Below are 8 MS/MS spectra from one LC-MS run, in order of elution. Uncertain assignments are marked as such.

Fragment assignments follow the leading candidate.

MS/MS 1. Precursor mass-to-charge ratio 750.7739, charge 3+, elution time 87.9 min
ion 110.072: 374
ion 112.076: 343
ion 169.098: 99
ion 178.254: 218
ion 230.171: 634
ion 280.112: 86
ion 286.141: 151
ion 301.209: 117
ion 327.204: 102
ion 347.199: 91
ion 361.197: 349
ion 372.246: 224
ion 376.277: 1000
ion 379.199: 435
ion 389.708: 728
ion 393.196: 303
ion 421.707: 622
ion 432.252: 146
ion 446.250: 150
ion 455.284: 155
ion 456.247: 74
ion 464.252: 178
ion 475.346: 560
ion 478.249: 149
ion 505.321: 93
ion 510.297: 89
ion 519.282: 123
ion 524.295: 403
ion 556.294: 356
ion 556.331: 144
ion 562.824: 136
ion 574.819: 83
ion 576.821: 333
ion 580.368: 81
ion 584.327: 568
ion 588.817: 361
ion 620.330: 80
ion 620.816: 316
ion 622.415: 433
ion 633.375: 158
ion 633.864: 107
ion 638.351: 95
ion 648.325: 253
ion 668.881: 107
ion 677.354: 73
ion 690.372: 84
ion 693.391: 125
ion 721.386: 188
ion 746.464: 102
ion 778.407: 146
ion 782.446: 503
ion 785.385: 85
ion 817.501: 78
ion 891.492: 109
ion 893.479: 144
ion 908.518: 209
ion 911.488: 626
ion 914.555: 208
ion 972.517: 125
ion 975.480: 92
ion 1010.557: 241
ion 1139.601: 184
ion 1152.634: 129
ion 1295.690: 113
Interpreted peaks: 376.277 -> y1; 505.321 -> y2; 633.375 -> y3; 746.464 -> y4; 817.501 -> y5; 914.555 -> y6; 1152.634 -> b6; 576.821 -> b6^2+; 668.881 -> b8^2+; 230.171 -> intact tag
Candidate: [+229.1629]-DK[+229.1629]FSSEIAPALQQ[+0.9840]K[+229.1629]
Certainty: strong, 85%
Competing matches: anything else [very weak, 15%]
Modified residues: a TMT 6/10/11-plex tag on the N-terminus, a TMT 6/10/11-plex tag on K2, deamidation on Q13 and a TMT 6/10/11-plex tag on K14 | Explained intensity: 19% | Taxon: Desulfitobacterium hafniense | Observed mass: 2249.300 Da | Residues the ladder does not order: D1-E6, I7-A8

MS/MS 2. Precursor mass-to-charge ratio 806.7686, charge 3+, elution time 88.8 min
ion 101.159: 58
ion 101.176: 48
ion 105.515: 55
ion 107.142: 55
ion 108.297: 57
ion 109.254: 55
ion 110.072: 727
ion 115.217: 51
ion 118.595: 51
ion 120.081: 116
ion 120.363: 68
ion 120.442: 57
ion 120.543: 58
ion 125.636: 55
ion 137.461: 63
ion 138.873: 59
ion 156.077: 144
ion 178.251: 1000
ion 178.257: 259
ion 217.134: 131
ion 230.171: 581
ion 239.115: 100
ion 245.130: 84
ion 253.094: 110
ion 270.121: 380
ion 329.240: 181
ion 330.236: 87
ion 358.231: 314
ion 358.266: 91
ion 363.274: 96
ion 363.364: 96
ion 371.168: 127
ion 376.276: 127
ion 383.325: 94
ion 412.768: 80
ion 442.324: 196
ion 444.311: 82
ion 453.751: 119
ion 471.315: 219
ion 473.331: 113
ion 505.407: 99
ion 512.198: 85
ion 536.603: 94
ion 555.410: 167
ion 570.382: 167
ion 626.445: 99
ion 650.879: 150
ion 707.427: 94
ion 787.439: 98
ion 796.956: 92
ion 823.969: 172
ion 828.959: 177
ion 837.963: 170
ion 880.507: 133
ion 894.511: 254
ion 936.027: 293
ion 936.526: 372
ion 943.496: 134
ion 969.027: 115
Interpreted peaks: 270.121 -> y2; 371.168 -> y3; 358.231 -> b1; 471.315 -> b2; 570.382 -> b3; 943.496 -> b6; 650.879 -> b7^2+; 707.427 -> b8^2+; 787.439 -> b9^2+; 837.963 -> b10^2+; 894.511 -> b11^2+; 253.094 -> y2-NH3; 828.959 -> b10-H2O^2+; 330.236 -> a1; 110.072 -> H immonium; 230.171 -> intact tag
Candidate: [+229.1629]-QIVEEDK[+229.1629]LC[+57.0215]TLM[+15.9949]ITHN
Certainty: very strong, 99%
Modified residues: a TMT 6/10/11-plex tag on the N-terminus, a TMT 6/10/11-plex tag on K7, carbamidomethylation on C9 and oxidation on M12 | Explained intensity: 40% | Taxon: Desulfitobacterium hafniense | Observed mass: 2417.284 Da | Specificity: one end was not made by the enzyme | Residues the ladder does not order: E4-D6, M12-I13, H15-N16

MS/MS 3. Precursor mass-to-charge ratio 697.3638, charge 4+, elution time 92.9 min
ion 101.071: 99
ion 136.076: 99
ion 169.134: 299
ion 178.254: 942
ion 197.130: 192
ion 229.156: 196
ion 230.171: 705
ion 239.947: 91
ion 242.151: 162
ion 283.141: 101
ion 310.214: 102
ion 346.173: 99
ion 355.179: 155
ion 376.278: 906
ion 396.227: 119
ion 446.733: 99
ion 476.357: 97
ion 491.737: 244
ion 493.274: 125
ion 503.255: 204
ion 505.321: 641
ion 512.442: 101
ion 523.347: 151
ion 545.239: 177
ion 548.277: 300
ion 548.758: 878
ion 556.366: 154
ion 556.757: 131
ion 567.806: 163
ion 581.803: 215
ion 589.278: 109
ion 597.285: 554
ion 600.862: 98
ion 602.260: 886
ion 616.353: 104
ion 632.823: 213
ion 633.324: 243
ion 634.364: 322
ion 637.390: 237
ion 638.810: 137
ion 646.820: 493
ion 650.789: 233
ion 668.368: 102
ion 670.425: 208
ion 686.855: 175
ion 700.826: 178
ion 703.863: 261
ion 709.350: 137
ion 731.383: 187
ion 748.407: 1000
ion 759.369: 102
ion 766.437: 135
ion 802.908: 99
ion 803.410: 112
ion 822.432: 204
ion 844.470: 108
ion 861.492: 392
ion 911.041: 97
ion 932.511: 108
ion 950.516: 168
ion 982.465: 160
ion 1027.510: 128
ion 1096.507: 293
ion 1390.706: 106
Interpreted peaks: 376.278 -> y1; 505.321 -> y2; 634.364 -> y3; 748.407 -> y4; 861.492 -> y5; 545.239 -> b7^2+; 602.260 -> b8^2+; 650.789 -> b9^2+; 616.353 -> y3-H2O; 731.383 -> y4-NH3; 844.470 -> y5-NH3; 310.214 -> PVL internal; 101.071 -> Q immonium; 230.171 -> intact tag
Candidate: [+229.1629]-GC[+57.0215]H[+15.9949]ESLC[+57.0215]NPVLQATLLNEEK[+229.1629]
Certainty: very weak, 35%
Competing matches: anything else [moderate, 65%]
Observed mass: 2785.426 Da

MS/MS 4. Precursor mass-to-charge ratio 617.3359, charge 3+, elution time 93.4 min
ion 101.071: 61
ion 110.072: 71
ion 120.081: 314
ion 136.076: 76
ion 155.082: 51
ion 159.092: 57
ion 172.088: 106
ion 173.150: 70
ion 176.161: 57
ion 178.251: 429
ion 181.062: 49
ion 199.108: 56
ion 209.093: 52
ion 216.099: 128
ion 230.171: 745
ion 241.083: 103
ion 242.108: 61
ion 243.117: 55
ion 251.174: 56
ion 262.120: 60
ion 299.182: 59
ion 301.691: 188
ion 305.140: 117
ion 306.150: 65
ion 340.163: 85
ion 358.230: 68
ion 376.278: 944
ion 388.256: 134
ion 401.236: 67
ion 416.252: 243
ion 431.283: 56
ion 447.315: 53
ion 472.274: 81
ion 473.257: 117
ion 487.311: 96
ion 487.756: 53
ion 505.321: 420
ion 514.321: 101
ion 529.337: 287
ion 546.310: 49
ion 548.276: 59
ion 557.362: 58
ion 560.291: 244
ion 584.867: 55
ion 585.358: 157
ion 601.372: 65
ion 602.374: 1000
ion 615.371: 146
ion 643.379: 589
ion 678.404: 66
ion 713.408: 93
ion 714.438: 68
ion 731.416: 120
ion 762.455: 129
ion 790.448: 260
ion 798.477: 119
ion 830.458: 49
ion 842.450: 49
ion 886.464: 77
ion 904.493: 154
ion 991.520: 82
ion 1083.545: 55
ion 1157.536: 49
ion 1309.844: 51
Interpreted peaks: 376.278 -> y1; 505.321 -> y2; 602.374 -> y3; 301.691 -> y3^2+; 731.416 -> y4; 416.252 -> b1; 529.337 -> b2; 643.379 -> b3; 790.448 -> b4; 904.493 -> b5; 991.520 -> b6; 487.311 -> y2-H2O; 713.408 -> y4-H2O; 842.450 -> y5-NH3; 388.256 -> a1; 762.455 -> a4; 216.099 -> SQ internal; 262.120 -> NF internal; 101.071 -> Q immonium; 120.081 -> F immonium; 159.092 -> W immonium; 230.171 -> intact tag
Candidate: [+229.1629]-WINFNSQEPEK[+229.1629]
Certainty: very strong, 99%
Modified residues: a TMT 6/10/11-plex tag on the N-terminus and a TMT 6/10/11-plex tag on K11 | Explained intensity: 63% | Taxon: Desulfitobacterium hafniense | Observed mass: 1848.986 Da | Specificity: one end was not made by the enzyme | Residues the ladder does not order: none

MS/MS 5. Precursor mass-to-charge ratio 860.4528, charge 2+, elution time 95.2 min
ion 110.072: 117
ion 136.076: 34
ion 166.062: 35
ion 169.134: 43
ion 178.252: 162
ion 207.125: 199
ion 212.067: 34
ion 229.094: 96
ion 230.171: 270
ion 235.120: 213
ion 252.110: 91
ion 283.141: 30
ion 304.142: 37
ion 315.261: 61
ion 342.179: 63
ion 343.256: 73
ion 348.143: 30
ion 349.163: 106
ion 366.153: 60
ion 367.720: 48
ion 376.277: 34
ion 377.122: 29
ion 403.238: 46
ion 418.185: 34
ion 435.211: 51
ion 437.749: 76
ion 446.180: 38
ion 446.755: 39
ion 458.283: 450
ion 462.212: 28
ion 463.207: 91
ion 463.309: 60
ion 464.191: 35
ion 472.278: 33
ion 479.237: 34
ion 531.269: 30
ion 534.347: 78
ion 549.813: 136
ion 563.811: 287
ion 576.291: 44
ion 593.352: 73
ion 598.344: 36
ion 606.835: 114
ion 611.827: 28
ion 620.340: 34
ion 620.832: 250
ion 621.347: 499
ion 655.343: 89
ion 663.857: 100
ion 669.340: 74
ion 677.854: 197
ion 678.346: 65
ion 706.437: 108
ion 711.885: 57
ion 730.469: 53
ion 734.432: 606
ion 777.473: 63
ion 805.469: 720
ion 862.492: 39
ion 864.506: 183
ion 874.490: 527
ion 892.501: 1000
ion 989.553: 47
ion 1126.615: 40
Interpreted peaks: 343.256 -> b1; 458.283 -> b2; 621.347 -> b3; 734.432 -> b4; 805.469 -> b5; 892.501 -> b6; 989.553 -> b7; 1126.615 -> b8; 563.811 -> b8^2+; 620.832 -> b9^2+; 677.854 -> b10^2+; 874.490 -> b6-H2O; 611.827 -> b9-H2O^2+; 669.340 -> b10-NH3^2+; 315.261 -> a1; 593.352 -> a3; 706.437 -> a4; 777.473 -> a5; 864.506 -> a6; 207.125 -> PH-CO internal; 229.094 -> NN internal; 235.120 -> PH internal; 252.110 -> HN internal; 342.179 -> NNL internal; 349.163 -> PHN internal; 366.153 -> HNN internal; 463.207 -> PHNN internal; 479.237 -> HNNL internal; 576.291 -> PHNNL internal; 110.072 -> H immonium; 136.076 -> Y immonium; 230.171 -> intact tag
Candidate: [+229.1629]-LDYLASPHNNLAY
Certainty: very strong, 99%
Modified residues: a TMT 6/10/11-plex tag on the N-terminus | Explained intensity: 79% | Taxon: Desulfitobacterium hafniense | Observed mass: 1718.891 Da | Specificity: one end was not made by the enzyme | Residues the ladder does not order: L11-Y13

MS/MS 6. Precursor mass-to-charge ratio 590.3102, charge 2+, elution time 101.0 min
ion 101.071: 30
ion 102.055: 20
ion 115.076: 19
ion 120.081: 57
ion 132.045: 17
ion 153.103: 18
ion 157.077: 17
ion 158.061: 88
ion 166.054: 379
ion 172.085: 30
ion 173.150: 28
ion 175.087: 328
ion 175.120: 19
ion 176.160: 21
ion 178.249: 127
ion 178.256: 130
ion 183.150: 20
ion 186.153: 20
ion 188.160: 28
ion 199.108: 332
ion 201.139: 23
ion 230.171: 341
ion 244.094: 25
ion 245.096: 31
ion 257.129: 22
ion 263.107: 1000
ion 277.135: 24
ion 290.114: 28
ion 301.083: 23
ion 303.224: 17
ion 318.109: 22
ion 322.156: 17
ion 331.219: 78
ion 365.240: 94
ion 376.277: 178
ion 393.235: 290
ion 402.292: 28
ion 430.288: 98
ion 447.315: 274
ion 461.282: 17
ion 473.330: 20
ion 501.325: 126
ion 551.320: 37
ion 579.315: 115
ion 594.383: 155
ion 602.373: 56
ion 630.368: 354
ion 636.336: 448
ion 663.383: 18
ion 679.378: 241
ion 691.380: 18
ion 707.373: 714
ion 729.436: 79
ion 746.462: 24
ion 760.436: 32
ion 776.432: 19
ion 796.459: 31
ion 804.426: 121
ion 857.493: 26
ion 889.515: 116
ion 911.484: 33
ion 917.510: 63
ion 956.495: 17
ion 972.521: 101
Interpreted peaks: 166.054 -> y1; 263.107 -> y2; 393.235 -> b1; 579.315 -> b2; 636.336 -> b3; 707.373 -> b4; 804.426 -> b5; 917.510 -> b6; 102.055 -> y1-CH4SO; 199.108 -> y2-CH4SO; 245.096 -> y2-H2O; 365.240 -> a1; 551.320 -> a2; 679.378 -> a4; 776.432 -> a5; 889.515 -> a6; 230.171 -> intact tag
Candidate: [+229.1629]-YWGAPIPM[+15.9949]
Certainty: very strong, 98%
Modified residues: a TMT 6/10/11-plex tag on the N-terminus and oxidation on M8 | Explained intensity: 60% | Taxon: Desulfitobacterium hafniense | Observed mass: 1178.606 Da | Specificity: one end was not made by the enzyme | Residues the ladder does not order: none

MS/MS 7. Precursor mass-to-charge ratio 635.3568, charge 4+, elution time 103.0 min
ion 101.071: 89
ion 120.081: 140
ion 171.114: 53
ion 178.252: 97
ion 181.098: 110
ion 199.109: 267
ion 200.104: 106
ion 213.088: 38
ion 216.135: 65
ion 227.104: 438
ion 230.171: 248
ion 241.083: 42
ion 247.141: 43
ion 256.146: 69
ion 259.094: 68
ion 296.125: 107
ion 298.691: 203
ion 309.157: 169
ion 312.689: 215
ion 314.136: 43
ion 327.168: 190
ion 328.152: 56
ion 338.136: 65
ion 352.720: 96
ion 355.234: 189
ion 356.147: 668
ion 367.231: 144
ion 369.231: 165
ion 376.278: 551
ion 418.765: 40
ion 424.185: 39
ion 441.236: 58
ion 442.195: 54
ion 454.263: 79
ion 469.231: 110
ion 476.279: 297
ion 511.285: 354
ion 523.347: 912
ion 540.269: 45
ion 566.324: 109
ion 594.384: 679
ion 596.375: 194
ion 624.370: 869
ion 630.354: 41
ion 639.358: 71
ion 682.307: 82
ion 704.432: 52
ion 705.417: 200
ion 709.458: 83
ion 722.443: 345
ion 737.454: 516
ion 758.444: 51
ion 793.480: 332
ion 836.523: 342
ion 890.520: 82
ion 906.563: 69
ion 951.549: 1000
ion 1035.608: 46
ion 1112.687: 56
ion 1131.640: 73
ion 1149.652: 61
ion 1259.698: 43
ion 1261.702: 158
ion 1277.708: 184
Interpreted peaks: 376.278 -> y1; 523.347 -> y2; 594.384 -> y3; 722.443 -> y4; 793.480 -> y5; 906.563 -> y6; 1035.608 -> y7; 1261.702 -> y9; 367.231 -> b1; 454.263 -> b2; 511.285 -> b3; 256.146 -> b3^2+; 624.370 -> b4; 312.689 -> b4^2+; 737.454 -> b5; 369.231 -> b5^2+; 836.523 -> b6; 418.765 -> b6^2+; 951.549 -> b7; 476.279 -> b7^2+; 1149.652 -> b9; 1277.708 -> b10; 639.358 -> b10^2+; 704.432 -> y4-H2O; 705.417 -> y4-NH3; 247.141 -> b3-H2O^2+; 1131.640 -> b9-H2O; 566.324 -> b9-H2O^2+; 1259.698 -> b10-H2O; 630.354 -> b10-H2O^2+; 596.375 -> a4; 709.458 -> a5; 171.114 -> GL internal; 181.098 -> PT-H2O internal; 199.109 -> PT internal; 200.104 -> AQ internal; 213.088 -> DP internal; 227.104 -> PE internal; 241.083 -> EE-H2O internal; 259.094 -> EE internal; 296.125 -> DPT-H2O internal; 309.157 -> PTQ-H2O internal; 314.136 -> DPT internal; 327.168 -> PTQ internal; 338.136 -> PEE-H2O internal; 356.147 -> PEE internal; 442.195 -> DPTQ internal; 469.231 -> PEEI internal; 540.269 -> PEEIA internal; 682.307 -> PTQPEE internal; 101.071 -> Q immonium; 120.081 -> F immonium; 230.171 -> intact tag
Candidate: [+229.1629]-HSGLIVDPTQPEEIAQAFK[+229.1629]
Certainty: very strong, 99%
Modified residues: a TMT 6/10/11-plex tag on the N-terminus and a TMT 6/10/11-plex tag on K19 | Explained intensity: 92% | Taxon: Desulfitobacterium hafniense | Observed mass: 2537.398 Da | Specificity: one end was not made by the enzyme | Residues the ladder does not order: P8-T9, P11-E12

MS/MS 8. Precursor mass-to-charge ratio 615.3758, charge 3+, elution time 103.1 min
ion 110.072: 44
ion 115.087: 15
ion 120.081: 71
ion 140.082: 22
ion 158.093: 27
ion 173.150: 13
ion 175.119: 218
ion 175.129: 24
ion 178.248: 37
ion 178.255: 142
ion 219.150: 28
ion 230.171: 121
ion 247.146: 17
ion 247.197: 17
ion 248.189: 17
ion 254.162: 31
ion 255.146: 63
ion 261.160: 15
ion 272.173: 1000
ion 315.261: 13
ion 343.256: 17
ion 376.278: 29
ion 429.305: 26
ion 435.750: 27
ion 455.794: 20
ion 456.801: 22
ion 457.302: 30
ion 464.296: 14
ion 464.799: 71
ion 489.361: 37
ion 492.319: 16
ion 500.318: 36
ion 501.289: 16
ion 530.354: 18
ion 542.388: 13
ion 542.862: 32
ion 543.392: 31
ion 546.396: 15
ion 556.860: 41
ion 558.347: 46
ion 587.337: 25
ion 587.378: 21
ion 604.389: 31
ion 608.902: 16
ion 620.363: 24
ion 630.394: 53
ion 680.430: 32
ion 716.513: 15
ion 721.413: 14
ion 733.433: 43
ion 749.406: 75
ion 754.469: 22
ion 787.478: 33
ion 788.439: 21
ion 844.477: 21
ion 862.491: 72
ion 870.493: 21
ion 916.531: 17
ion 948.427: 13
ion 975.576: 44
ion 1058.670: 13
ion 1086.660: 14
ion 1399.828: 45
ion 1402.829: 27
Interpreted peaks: 175.119 -> y1; 272.173 -> y2; 916.531 -> y8; 464.799 -> b4^2+; 500.318 -> b5^2+; 556.860 -> b6^2+; 630.394 -> b7^2+; 158.093 -> y1-NH3; 254.162 -> y2-H2O; 255.146 -> y2-NH3; 455.794 -> b4-H2O^2+; 219.150 -> FV-CO internal; 247.146 -> FV internal; 261.160 -> LF internal; 120.081 -> F immonium; 230.171 -> intact tag
Candidate: [+229.1629]-K[+229.1629]LP[+15.9949]DALFVVDPR
Certainty: weak, 60%
Competing matches: anything else [weak, 40%]
Observed mass: 1843.106 Da

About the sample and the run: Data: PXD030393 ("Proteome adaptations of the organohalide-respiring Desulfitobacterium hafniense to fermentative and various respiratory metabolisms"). Organism: Desulfitobacterium hafniense DCB-2. The proteins had been digested by trypsin. These are HCD spectra acquired on Orbitrap Fusion Lumos.